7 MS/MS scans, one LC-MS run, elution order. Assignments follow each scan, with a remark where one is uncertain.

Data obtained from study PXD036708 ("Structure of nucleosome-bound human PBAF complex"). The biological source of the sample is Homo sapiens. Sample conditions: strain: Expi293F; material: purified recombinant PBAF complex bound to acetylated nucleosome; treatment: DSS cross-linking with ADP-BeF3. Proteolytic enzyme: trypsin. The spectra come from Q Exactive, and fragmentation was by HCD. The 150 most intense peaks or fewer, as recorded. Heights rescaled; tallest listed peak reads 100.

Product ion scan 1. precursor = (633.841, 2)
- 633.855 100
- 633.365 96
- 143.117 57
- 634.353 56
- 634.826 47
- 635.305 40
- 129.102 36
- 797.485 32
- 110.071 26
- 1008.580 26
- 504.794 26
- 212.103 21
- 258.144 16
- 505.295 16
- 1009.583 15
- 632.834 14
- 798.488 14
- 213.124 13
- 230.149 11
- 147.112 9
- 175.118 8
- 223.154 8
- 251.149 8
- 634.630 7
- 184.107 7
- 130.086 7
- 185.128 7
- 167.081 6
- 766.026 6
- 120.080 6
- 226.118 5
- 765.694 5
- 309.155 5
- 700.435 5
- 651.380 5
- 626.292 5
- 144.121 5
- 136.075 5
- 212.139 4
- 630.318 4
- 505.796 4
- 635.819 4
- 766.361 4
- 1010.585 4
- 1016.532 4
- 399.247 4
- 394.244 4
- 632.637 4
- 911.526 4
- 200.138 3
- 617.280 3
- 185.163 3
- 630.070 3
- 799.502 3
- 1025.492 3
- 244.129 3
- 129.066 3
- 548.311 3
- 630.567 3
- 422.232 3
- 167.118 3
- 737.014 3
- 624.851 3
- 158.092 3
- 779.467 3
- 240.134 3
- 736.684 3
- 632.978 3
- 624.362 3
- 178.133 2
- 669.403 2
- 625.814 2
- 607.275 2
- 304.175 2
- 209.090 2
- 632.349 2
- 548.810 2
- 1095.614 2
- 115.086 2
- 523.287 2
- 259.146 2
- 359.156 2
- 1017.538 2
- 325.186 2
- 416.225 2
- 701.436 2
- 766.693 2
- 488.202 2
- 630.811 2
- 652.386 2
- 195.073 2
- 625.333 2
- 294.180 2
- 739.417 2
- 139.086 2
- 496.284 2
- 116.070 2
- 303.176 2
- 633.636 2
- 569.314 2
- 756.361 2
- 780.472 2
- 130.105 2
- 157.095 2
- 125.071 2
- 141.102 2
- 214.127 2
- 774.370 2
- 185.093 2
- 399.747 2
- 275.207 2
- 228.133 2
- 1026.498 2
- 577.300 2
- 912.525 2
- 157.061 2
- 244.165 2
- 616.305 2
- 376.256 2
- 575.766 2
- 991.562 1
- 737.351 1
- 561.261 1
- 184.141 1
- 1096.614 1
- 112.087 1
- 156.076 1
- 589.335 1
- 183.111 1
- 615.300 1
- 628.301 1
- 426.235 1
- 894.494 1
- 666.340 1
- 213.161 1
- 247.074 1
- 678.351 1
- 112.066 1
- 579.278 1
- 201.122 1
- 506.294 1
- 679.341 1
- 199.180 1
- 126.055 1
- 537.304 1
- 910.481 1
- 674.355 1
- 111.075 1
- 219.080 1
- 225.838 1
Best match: no reliable match

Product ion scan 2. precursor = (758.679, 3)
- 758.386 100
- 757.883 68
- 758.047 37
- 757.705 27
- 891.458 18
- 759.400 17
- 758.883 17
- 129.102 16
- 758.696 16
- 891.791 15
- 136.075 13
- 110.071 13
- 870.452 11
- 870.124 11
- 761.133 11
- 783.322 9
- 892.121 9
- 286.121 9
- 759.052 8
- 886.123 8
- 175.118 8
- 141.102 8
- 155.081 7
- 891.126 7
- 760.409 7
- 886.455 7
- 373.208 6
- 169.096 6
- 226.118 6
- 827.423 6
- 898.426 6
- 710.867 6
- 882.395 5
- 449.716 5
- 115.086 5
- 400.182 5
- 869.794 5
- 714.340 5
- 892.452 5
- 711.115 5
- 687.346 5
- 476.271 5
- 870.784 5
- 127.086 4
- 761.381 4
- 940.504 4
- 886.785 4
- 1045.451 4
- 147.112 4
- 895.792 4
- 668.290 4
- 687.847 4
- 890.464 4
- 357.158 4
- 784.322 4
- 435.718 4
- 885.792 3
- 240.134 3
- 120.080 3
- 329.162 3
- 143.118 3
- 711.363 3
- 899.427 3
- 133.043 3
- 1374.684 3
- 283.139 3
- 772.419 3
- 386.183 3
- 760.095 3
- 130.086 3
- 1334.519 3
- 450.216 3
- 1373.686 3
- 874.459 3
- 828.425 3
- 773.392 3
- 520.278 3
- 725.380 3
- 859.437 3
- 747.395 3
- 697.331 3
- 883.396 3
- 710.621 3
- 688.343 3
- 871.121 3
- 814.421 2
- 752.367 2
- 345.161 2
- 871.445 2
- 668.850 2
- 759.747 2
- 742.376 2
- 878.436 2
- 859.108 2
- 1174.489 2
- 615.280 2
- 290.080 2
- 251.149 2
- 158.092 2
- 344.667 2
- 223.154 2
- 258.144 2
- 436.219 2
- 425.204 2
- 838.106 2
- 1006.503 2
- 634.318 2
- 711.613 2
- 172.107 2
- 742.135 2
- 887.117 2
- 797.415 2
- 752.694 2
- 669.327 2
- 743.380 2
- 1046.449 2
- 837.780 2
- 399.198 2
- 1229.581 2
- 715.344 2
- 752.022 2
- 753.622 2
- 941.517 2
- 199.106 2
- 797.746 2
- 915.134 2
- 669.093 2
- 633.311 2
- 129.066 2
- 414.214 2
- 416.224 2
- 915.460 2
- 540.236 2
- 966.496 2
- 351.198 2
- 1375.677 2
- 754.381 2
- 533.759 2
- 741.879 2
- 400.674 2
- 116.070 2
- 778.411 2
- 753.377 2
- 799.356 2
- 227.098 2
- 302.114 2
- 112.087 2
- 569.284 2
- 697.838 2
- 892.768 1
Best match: KAEDNGVLIC[Carbamidomethyl]EYVDQDSYR [0.99]
Assignments: 112.087 is imm(R-NH3); 133.043 is imm(C(cam)); 136.075 is imm(Y); 158.092 is y1-NH3; 175.118 is y1; 414.214 is b8(2+); 425.204 is y3; 540.236 is y4; 615.280 is b6; 668.290 is y5; 714.340 is b7; 715.344 is b7+i; 783.322 is y6; 784.322 is y6+i; 827.423 is b8; 828.425 is b8+i; 882.395 is y7; 883.396 is y7+i; 940.504 is b9; 1045.451 is y8; 1046.449 is y8+i; 1174.489 is y9; 1229.581 is b11; 1334.519 is y10

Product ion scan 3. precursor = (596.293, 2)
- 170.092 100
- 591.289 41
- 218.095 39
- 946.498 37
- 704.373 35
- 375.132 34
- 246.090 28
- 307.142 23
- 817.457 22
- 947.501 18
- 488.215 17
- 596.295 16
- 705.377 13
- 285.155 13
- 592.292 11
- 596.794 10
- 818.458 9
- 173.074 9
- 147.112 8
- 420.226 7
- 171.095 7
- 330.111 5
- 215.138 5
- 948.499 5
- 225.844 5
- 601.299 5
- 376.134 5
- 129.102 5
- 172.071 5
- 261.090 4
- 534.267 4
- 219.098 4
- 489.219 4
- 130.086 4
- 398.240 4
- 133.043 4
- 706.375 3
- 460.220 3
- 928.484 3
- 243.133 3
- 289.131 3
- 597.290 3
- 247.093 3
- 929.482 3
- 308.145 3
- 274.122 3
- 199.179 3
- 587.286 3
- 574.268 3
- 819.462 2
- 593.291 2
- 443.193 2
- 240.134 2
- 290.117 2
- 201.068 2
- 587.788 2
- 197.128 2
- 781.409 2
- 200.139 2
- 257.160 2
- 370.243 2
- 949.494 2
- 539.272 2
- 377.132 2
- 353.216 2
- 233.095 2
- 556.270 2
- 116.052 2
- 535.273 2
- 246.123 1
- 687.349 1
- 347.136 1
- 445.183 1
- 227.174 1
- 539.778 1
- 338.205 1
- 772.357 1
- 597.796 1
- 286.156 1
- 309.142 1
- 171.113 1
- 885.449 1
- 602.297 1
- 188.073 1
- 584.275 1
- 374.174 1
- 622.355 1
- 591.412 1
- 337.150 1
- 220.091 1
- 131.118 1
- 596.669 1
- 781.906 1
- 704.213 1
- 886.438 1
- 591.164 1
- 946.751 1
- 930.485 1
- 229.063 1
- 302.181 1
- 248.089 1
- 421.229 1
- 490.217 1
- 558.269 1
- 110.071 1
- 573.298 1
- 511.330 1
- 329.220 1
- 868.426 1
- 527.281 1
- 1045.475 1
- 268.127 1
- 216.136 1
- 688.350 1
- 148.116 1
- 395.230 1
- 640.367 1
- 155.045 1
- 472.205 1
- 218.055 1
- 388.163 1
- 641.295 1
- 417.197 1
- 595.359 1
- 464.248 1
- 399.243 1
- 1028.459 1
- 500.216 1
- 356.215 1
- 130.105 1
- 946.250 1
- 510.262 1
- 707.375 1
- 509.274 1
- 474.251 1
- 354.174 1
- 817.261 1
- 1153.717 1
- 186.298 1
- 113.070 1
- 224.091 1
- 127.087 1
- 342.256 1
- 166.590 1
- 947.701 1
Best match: [Carbamidomethyl]-GMEILGNLC[Carbamidomethyl]K [0.80] or other [0.20]
Assignments: 129.102 is y1-H2O; 130.086 is y1-NH3; 130.105 is y1-H2O+i; 133.043 is imm(C(cam)); 147.112 is y1; 148.116 is y1+i; 171.113 is internal LG; 172.071 is internal GN; 199.179 is internal IL-CO; 215.138 is internal EI-CO; 218.095 is a2; 219.098 is a2+i; 227.174 is internal IL; 233.095 is internal ME-CO; 243.133 is internal EI; 246.090 is b2; 247.093 is b2+i; 261.090 is internal ME; 274.122 is internal LC[Carbamidomethyl]; 285.155 is internal LGN; 286.156 is internal LGN+i; 289.131 is y2-H2O; 290.117 is y2-NH3; 307.142 is y2; 308.145 is y2+i; 338.205 is internal EIL-H2O; 347.136 is a3; 356.215 is internal EIL; 374.174 is internal MEI; 375.132 is b3; 376.134 is b3+i; 388.163 is internal NLC[Carbamidomethyl]; 398.240 is internal ILGN; 399.243 is internal ILGN+i; 420.226 is y3; 421.229 is y3+i; 445.183 is internal GNLC[Carbamidomethyl]; 460.220 is a4; 488.215 is b4; 489.219 is b4+i; 490.217 is b4+2i; 534.267 is y4; 535.273 is y4+i; 539.272 is y9(2+); 539.778 is y9(2+)+i; 574.268 is y5-NH3; 587.286 is p-H2O(2+); 587.788 is p-H2O(2+)+i; 591.289 is y5; 592.292 is y5+i; 593.291 is y5+2i; 596.295 is p(2+); 596.794 is p(2+)+i; 597.290 is p(2+)+2i; 597.796 is p(2+)+3i; 601.299 is b5; 602.297 is b5+i; 687.349 is y6-NH3; 688.350 is y6-NH3+i; 704.373 is y6; 705.377 is y6+i; 706.375 is y6+2i; 707.375 is y6+3i; 772.357 is b7; 817.457 is y7; 818.458 is y7+i; 819.462 is y7+2i; 868.426 is b8-NH3; 885.449 is b8; 928.484 is y8-H2O; 929.482 is y8-H2O+i; 930.485 is y8-H2O+2i; 946.498 is y8; 947.501 is y8+i; 948.499 is y8+2i; 1028.459 is b9-NH3; 1045.475 is b9

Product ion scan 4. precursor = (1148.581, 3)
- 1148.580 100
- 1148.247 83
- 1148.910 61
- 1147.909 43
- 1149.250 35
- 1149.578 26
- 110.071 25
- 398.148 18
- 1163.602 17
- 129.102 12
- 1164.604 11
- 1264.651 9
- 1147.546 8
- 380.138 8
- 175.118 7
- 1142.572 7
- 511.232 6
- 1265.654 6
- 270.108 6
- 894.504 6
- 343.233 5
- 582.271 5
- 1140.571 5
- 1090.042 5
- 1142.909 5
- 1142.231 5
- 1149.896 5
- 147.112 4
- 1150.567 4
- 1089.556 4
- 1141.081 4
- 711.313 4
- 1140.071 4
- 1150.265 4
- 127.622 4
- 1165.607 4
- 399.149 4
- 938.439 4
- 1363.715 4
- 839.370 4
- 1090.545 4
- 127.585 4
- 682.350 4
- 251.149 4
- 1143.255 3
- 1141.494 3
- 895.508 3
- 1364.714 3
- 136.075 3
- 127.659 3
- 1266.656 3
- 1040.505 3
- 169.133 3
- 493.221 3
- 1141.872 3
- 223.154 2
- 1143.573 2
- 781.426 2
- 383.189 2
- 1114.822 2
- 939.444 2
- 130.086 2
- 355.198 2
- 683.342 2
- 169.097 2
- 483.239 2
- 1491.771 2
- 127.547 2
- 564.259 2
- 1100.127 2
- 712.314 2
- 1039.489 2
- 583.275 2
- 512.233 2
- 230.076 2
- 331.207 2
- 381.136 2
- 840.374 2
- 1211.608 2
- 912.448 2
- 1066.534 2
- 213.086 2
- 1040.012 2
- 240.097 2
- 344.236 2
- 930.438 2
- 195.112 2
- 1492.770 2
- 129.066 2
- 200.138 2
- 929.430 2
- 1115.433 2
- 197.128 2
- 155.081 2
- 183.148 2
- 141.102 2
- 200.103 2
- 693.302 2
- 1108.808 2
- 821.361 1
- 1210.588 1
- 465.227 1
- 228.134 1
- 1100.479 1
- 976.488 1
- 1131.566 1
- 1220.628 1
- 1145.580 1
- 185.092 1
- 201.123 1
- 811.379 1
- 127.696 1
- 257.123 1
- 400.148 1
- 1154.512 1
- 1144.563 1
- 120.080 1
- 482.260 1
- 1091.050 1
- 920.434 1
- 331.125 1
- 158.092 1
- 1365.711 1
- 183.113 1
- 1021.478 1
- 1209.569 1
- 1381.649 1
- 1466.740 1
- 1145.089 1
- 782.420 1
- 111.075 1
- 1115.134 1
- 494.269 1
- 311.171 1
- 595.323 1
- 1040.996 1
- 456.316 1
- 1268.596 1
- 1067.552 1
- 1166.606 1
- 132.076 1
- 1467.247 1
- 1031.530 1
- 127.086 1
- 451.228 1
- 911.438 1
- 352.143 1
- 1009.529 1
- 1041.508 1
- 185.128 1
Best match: EMHLAEQVTN[Deamidated]NLKELAQQVTPGDIVSTYGVR picked at isotope +2 [0.75] or EMHLAEQVTNN[Deamidated]LKELAQQVTPGDIVSTYGVR picked at isotope +2 [0.10]
Assignments under the best match: 110.071 is imm(H); 111.075 is imm(H)+i; 127.086 is internal PG-CO; 136.075 is imm(Y); 155.081 is internal PG; 158.092 is y1-NH3; 175.118 is y1; 183.113 is internal VT-H2O; 185.128 is internal LA; 200.103 is internal AQ; 200.138 is internal QV-CO; 201.123 is internal VT; 223.154 is internal HL-CO; 228.134 is internal QV; 230.076 is internal N[Deamidated]N; 251.149 is internal HL; 257.123 is internal QQ; 270.108 is internal PGD; 331.125 is internal TN[Deamidated]N; 331.207 is y3; 355.198 is internal VTPG; 380.138 is b3-H2O; 383.189 is internal PGDI; 398.148 is b3; 399.149 is b3+i; 451.228 is internal HLAE; 482.260 is internal PGDIV; 483.239 is a4; 493.221 is b4-H2O; 494.269 is y4; 511.232 is b4; 512.233 is b4+i; 564.259 is b5-H2O; 582.271 is b5; 583.275 is b5+i; 595.323 is y5; 682.350 is y6; 693.302 is b6-H2O; 711.313 is b6; 712.314 is b6+i; 781.426 is y7; 811.379 is b14-NH3(2+); 821.361 is b7-H2O; 839.370 is b7; 840.374 is b7+i; 894.504 is y8; 895.508 is y8+i; 920.434 is b8-H2O; 938.439 is b8; 939.444 is b8+i; 1009.529 is y9; 1021.478 is b9-H2O; 1039.489 is b9; 1040.012 is b18(2+); 1040.505 is b18(2+)+i; 1089.556 is b19(2+); 1131.566 is b20-NH3(2+); 1140.071 is b20(2+); 1140.571 is b20(2+)+i; 1141.081 is b20(2+)+2i; 1142.231 is p-NH3(3+); 1142.572 is p-NH3(3+)+i; 1142.909 is p-NH3(3+)+2i; 1147.909 is p(3+); 1148.247 is p(3+)+i; 1148.580 is p(3+)+2i; 1148.910 is p(3+)+3i; 1154.512 is b10; 1163.602 is y11; 1164.604 is y11+i; 1165.607 is y11+2i; 1166.606 is y11+3i; 1264.651 is y12; 1265.654 is y12+i; 1266.656 is y12+2i; 1363.715 is y13; 1364.714 is y13+i; 1365.711 is y13+2i; 1381.649 is b12; 1491.771 is y14; 1492.770 is y14+i

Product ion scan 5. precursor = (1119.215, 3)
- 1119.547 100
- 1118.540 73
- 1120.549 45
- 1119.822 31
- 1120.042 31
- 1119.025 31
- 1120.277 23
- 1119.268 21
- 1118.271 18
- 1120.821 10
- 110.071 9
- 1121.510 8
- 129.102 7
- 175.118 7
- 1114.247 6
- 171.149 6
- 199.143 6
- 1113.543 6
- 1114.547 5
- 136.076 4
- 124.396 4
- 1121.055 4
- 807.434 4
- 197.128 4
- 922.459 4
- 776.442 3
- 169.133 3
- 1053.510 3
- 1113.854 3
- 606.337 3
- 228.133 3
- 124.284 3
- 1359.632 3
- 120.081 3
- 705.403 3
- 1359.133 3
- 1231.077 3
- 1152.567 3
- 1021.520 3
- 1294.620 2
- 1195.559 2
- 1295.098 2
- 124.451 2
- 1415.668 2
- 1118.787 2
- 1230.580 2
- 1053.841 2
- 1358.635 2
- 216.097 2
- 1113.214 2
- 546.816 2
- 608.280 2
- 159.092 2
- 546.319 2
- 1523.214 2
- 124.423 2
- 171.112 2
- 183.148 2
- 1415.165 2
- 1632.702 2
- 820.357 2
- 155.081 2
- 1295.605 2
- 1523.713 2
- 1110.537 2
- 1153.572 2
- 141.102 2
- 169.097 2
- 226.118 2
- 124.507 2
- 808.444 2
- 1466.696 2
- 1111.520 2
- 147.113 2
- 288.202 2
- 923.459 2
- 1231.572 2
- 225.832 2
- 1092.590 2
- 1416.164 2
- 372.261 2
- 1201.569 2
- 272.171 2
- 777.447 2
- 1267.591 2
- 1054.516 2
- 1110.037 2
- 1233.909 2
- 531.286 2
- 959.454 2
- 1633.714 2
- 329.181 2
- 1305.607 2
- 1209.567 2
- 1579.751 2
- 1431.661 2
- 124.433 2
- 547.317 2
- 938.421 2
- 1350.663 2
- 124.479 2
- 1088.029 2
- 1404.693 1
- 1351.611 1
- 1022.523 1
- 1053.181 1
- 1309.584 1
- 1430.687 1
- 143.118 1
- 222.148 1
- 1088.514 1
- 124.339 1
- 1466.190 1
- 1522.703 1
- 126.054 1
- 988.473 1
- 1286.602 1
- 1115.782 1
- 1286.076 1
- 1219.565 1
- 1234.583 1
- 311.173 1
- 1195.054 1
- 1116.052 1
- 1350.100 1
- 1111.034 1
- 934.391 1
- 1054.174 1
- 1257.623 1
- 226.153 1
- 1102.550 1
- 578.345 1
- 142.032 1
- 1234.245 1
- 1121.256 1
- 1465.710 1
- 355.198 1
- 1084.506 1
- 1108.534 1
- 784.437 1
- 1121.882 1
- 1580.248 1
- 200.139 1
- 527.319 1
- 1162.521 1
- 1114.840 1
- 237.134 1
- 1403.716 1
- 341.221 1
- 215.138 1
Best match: VVLNTLQQASQAQVDKSDYDMVDYLNELR [0.99]
Assignments: 136.076 is imm(Y); 171.149 is a2; 175.118 is y1; 199.143 is b2; 288.202 is y2; 311.173 is internal LNT-H2O; 329.181 is internal LNT; 527.319 is b5; 531.286 is y4; 807.434 is y6; 808.444 is y6+i; 922.459 is y7; 923.459 is y7+i; 938.421 is y15(2+); 1021.520 is y8; 1022.523 is y8+i; 1102.550 is b20(2+); 1113.543 is p-NH3(3+); 1152.567 is y9; 1153.572 is y9+i; 1195.054 is y20(2+); 1195.559 is y20(2+)+i; 1230.580 is y21(2+); 1231.077 is y21(2+)+i; 1231.572 is y21(2+)+2i; 1267.591 is y10; 1286.076 is y22-NH3(2+); 1294.620 is y22(2+); 1350.100 is y23-NH3(2+); 1358.635 is y23(2+); 1359.133 is y23(2+)+i; 1359.632 is y23(2+)+2i; 1404.693 is b25-NH3(2+); 1415.165 is y24(2+); 1415.668 is y24(2+)+i; 1416.164 is y24(2+)+2i; 1430.687 is y11; 1465.710 is y25(2+); 1522.703 is y26(2+); 1523.214 is y26(2+)+i; 1523.713 is y26(2+)+2i; 1632.702 is y13; 1633.714 is y13+i

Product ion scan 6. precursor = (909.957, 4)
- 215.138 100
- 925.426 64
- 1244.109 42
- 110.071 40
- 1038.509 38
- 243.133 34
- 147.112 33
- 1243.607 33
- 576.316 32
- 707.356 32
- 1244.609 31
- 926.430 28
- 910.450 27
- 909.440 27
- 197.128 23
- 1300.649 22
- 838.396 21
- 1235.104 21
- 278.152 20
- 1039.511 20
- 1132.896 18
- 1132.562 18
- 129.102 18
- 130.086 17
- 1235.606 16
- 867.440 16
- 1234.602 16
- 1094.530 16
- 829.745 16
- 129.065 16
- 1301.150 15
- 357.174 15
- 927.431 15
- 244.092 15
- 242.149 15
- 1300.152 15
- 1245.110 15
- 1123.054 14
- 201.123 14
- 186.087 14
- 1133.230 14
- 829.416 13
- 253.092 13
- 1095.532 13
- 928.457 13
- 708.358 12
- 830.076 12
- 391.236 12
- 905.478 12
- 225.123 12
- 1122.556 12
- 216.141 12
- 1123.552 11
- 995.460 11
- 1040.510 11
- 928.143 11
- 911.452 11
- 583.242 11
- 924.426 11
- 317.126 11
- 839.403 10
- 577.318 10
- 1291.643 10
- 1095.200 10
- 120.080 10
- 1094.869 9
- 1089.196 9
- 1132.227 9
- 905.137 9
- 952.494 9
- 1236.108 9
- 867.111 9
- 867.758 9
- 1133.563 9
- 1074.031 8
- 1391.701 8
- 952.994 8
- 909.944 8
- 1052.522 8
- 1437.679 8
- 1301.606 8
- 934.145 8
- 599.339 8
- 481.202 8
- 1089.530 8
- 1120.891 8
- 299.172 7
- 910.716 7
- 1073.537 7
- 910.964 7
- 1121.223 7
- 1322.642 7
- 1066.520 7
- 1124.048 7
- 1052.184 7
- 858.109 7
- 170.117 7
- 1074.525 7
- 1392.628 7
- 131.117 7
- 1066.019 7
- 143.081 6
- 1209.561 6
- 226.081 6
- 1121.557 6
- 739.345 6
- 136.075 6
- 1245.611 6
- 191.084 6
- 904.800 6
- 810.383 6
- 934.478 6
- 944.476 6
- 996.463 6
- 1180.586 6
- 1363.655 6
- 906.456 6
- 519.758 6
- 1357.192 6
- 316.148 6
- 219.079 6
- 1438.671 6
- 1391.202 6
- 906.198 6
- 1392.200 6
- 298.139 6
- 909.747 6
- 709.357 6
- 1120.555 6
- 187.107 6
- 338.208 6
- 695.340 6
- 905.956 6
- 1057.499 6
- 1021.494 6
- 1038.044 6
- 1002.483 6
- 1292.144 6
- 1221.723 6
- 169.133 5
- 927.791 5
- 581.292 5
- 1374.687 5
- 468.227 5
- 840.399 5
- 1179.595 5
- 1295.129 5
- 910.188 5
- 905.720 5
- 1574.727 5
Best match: EIIQDVTLHDLDVANARPQGGQDILSMMGQLMK [0.99]
Assignments: 110.071 is imm(H); 129.102 is y1-H2O; 130.086 is y1-NH3; 147.112 is y1; 186.087 is internal AN; 191.084 is internal SM-CO; 201.123 is internal VT; 215.138 is a2; 216.141 is a2+i; 219.079 is internal SM; 225.123 is b2-H2O; 242.149 is internal IQ; 243.133 is b2; 244.092 is internal QD; 253.092 is internal HD; 278.152 is y2; 298.139 is internal DVT-H2O; 299.172 is internal GQL; 316.148 is internal DVT; 317.126 is internal MGQ; 338.208 is b3-H2O; 357.174 is internal IQD; 391.236 is y3; 481.202 is internal HDLD; 519.758 is y9(2+); 576.316 is y5; 577.318 is y5+i; 581.292 is b5-H2O; 583.242 is internal PQGGQD; 707.356 is y6; 708.358 is y6+i; 709.357 is y6+2i; 810.383 is y15-NH3(2+); 829.416 is b23(3+); 829.745 is b23(3+)+i; 830.076 is b23(3+)+2i; 838.396 is y7; 839.403 is y7+i; 840.399 is y7+2i; 867.111 is b24(3+); 867.440 is b24(3+)+i; 904.800 is b25(3+); 905.137 is b25(3+)+i; 905.478 is b25(3+)+2i; 925.426 is y8; 926.430 is y8+i; 927.431 is y8+2i; 952.494 is b17(2+); 952.994 is b17(2+)+i; 1021.494 is y9-NH3; 1038.509 is y9; 1039.511 is y9+i; 1040.510 is y9+2i; 1073.537 is y20(2+); 1074.031 is y20(2+)+i; 1074.525 is y20(2+)+2i; 1094.530 is y30(3+); 1094.869 is y30(3+)+i; 1095.200 is y30(3+)+2i; 1095.532 is y30(3+)+3i; 1120.555 is b31(3+); 1120.891 is b31(3+)+i; 1121.223 is b31(3+)+2i; 1121.557 is b31(3+)+3i; 1132.227 is y31(3+); 1132.562 is y31(3+)+i; 1132.896 is y31(3+)+2i; 1133.230 is y31(3+)+3i; 1180.586 is y22(2+); 1234.602 is b23-H2O(2+); 1235.104 is b23-H2O(2+)+i; 1235.606 is b23-H2O(2+)+2i; 1236.108 is b23-H2O(2+)+3i; 1243.607 is b23(2+); 1244.109 is b23(2+)+i; 1244.609 is b23(2+)+2i; 1245.110 is b23(2+)+3i; 1291.643 is b24-NH3(2+); 1292.144 is b24-NH3(2+)+i; 1300.152 is b24(2+); 1300.649 is b24(2+)+i; 1301.150 is b24(2+)+2i; 1374.687 is b12-H2O; 1391.202 is b26-H2O(2+); 1391.701 is b26-H2O(2+)+i; 1392.200 is b26-H2O(2+)+2i

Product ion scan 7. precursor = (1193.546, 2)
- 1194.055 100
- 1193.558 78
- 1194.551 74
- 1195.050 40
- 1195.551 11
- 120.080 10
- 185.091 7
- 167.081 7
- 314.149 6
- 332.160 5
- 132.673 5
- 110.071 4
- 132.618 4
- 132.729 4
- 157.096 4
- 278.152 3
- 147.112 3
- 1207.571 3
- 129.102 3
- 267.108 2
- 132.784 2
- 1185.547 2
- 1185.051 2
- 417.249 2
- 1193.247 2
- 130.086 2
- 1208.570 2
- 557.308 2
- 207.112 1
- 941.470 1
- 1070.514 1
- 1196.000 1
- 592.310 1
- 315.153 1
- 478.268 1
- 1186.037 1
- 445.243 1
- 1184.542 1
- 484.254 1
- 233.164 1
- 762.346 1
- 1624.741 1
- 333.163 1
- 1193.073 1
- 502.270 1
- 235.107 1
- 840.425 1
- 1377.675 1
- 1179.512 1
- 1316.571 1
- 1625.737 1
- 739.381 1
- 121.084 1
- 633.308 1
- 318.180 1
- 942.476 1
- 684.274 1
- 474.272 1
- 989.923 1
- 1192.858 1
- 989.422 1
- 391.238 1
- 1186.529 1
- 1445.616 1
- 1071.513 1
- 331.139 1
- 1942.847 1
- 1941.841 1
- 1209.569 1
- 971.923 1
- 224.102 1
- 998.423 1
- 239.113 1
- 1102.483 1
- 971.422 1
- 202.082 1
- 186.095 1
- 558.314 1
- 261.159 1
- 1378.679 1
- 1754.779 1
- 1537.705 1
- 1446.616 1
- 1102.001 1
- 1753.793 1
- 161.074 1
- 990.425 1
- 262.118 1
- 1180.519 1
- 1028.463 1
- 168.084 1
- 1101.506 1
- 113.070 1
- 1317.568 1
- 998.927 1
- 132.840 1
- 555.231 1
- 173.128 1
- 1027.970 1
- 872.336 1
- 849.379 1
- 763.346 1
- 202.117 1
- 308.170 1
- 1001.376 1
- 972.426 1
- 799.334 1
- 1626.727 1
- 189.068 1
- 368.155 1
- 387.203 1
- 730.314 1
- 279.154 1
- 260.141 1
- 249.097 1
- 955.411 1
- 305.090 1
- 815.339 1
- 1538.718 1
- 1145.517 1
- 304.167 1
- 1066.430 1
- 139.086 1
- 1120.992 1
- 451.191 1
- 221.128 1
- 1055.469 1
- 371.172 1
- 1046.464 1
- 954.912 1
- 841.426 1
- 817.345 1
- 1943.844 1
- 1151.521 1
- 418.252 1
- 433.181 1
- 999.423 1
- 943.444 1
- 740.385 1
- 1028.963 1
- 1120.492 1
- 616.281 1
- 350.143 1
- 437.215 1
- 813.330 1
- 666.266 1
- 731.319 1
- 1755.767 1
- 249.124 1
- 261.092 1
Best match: PSFLGMESC[Carbamidomethyl]GIHETTFNSIMK [0.99]
Assignments: 110.071 is imm(H); 120.080 is imm(F); 121.084 is imm(F)+i; 129.102 is y1-H2O; 130.086 is y1-NH3; 147.112 is y1; 157.096 is a2; 161.074 is internal GM-CO; 167.081 is b2-H2O; 168.084 is b2-H2O+i; 185.091 is b2; 186.095 is b2+i; 189.068 is internal GM; 202.082 is internal NS; 207.112 is internal SF-CO; 221.128 is internal TF-CO; 233.164 is internal FL-CO; 235.107 is internal SF; 239.113 is internal HE-CO; 249.097 is internal HE-H2O; 249.124 is internal TF; 260.141 is y2-H2O; 261.092 is internal ME; 261.159 is internal FL; 262.118 is internal FN; 267.108 is internal HE; 278.152 is y2; 279.154 is y2+i; 304.167 is a3; 305.090 is internal SC[Carbamidomethyl]G; 308.170 is internal GIH; 314.149 is b3-H2O; 315.153 is b3-H2O+i; 318.180 is internal FLG; 332.160 is b3; 333.163 is b3+i; 350.143 is internal HET-H2O; 368.155 is internal HET; 391.238 is y3; 417.249 is a4; 418.252 is a4+i; 437.215 is internal GIHE; 445.243 is b4; 478.268 is y4; 484.254 is b5-H2O; 592.310 is y5; 633.308 is b6; 739.381 is y6; 740.385 is y6+i; 762.346 is b7; 763.346 is b7+i; 840.425 is y7; 841.426 is y7+i; 849.379 is b8; 941.470 is y8; 942.476 is y8+i; 954.912 is b17(2+); 955.411 is b17(2+)+i; 971.422 is y17(2+); 971.923 is y17(2+)+i; 972.426 is y17(2+)+2i; 989.422 is b18-H2O(2+); 989.923 is b18-H2O(2+)+i; 990.425 is b18-H2O(2+)+2i; 998.423 is b18(2+); 998.927 is b18(2+)+i; 999.423 is b18(2+)+2i; 1027.970 is y18(2+); 1028.463 is y18(2+)+i; 1028.963 is y18(2+)+2i; 1046.464 is b19-NH3(2+); 1066.430 is b10; 1070.514 is y9; 1071.513 is y9+i; 1101.506 is y19(2+); 1102.001 is y19(2+)+i; 1120.492 is b20(2+); 1120.992 is b20(2+)+i; 1151.521 is a11; 1179.512 is b11; 1180.519 is b11+i; 1184.542 is p-H2O(2+); 1185.051 is p-H2O(2+)+i; 1185.547 is p-H2O(2+)+2i; 1207.571 is y10; 1208.570 is y10+i; 1209.569 is y10+2i; 1316.571 is b12; 1317.568 is b12+i; 1377.675 is y12; 1378.679 is y12+i; 1445.616 is b13; 1446.616 is b13+i; 1537.705 is y13; 1538.718 is y13+i; 1624.741 is y14; 1625.737 is y14+i; 1626.727 is y14+2i; 1753.793 is y15; 1941.841 is y17; 1942.847 is y17+i; 1943.844 is y17+2i